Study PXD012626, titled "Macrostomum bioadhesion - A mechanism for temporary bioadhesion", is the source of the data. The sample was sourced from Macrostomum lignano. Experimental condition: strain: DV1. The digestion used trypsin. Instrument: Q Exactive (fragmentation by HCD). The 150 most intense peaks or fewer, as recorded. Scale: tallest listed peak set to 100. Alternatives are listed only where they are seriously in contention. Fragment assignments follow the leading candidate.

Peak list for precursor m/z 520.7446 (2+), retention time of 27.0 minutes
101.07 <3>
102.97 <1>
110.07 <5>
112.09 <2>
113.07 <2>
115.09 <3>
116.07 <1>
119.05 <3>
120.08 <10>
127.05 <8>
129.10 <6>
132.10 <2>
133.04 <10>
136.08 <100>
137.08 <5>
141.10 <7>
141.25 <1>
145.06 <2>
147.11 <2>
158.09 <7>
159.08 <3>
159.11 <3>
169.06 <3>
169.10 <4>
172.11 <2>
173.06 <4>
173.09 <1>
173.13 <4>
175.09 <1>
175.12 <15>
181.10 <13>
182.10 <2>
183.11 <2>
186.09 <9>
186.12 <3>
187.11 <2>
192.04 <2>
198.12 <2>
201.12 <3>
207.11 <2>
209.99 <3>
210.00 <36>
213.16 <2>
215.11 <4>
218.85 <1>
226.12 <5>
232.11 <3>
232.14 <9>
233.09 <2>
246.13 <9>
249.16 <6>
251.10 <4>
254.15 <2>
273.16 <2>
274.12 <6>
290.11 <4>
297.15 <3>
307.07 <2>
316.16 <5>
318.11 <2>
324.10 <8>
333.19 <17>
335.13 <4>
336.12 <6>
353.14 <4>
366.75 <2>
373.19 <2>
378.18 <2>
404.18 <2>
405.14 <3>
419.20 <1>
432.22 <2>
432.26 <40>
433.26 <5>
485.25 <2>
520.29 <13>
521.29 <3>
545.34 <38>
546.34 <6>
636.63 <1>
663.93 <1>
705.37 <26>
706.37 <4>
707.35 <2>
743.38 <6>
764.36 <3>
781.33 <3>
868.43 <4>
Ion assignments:
imm. R-NH3 112.09
imm. C(cam) 133.04
imm. Y 136.08
imm. Y isotope 137.08
a_2 145.06
y_1-NH3 158.09
internal-TG 159.08
b_2 173.06
internal-VT-CO 173.13
y_1 175.12
internal-VT-H2O 183.11
internal-VT 201.12
internal-IV 213.16
y_2-NH3 215.11
y_2 232.14
internal-C(+57.02)I-CO 246.13
internal-C(+57.02)I 274.12
y_3-NH3 316.16
b_3-H2O 318.11
internal-YC(+57.02) 324.10
y_3 333.19
b_3 336.12
internal-C(+57.02)IV 373.19
y_4 432.26
y_4 isotope 433.26
y_5 545.34
y_5 isotope 546.34
y_6 705.37
y_6 isotope 706.37
y_7 868.43
Call: GDYC(+57.02)IVTGR (confidence 99%)
Mods: carbamidomethylation on C4 | Calculated monoisotopic mass: 1039.4757 Da | Matched intensity: 60% | Cleavages seen: 7 of 8 | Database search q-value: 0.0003 | Precursor neutral mass: 1039.475 Da | Order not fixed by the main ion series: G1-D2